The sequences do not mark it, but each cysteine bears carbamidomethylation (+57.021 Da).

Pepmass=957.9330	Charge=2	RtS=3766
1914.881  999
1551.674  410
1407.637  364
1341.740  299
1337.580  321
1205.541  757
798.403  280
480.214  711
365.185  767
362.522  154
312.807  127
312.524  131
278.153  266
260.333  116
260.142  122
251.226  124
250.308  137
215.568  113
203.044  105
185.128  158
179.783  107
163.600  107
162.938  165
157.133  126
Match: LAEQAERYDEMVDSMK, probability 0.90
Theoretical neutral mass: 1913.8499 Da
Matched intensity: 46%
Neutral mass: 1913.851 Da
Assignments:
m/z 157.133: a2
m/z 185.128: b2
m/z 260.142: y2-18
m/z 278.153: y2
m/z 365.185: y3
m/z 480.214: y4
m/z 798.403: b7
m/z 1205.541: b10

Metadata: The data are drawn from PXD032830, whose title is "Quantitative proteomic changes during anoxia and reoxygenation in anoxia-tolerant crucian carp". The protease used was trypsin. The mass spectrometer was Q Exactive.